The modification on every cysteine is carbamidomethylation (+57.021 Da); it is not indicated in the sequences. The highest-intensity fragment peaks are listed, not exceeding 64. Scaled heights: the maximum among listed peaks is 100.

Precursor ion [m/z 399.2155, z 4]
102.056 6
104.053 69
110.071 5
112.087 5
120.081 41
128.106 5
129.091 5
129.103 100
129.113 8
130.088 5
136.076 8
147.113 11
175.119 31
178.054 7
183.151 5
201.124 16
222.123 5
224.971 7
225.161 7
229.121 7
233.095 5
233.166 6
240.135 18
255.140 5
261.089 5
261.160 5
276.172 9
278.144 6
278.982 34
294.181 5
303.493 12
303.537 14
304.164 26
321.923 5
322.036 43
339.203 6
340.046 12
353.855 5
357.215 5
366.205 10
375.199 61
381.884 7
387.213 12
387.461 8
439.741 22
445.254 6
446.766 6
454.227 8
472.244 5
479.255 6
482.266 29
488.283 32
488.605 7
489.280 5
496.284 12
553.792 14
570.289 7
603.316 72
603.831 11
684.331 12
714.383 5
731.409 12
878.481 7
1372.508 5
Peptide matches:
- MEKVDIFKDIAER	firm, 99%
Modifications: none
Share of listed intensity explained: 53%
Cleavages seen: 10 of 12
Neutral mass: 1592.833 Da
Order taken from the database: M1-E2, K3-V4
Fragment assignments: 603.316 (y5) | 104.053 (imm. M) | 375.199 (y3) | 120.081 (imm. F) | 488.283 (y4) | 175.119 (y1) | 304.164 (y2) | 439.741 (y7++) | 201.124 (DI-CO internal) | 553.792 (y9++) | 496.284 (y8++) | 731.409 (y6) | 366.205 (y6++) | 276.172 (FK internal) | 129.113 (imm. R) | 878.481 (y7) | 229.121 (DI internal) | 339.203 (EKV-H2O internal) | 445.254 (y11+++) | 102.056 (imm. E) | 233.166 (IF-CO internal) | 357.215 (EKV internal) | 261.160 (IF internal) | 261.089 (b2) | 714.383 (y6-NH3) | 112.087 (imm. R-NH3) | 472.244 (EKVD internal) | 233.095 (a2)

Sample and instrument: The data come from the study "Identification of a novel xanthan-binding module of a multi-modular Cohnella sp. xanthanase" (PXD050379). Sample from Cohnella sp. Sample conditions: strain: 56 VKM B-36720; genome: JAZDQE000000000; material: culture supernatant (secretome); extract: in-gel tryptic digest. The digest was prepared with trypsin. Instrument = Q Exactive HF; fragmentation = HCD.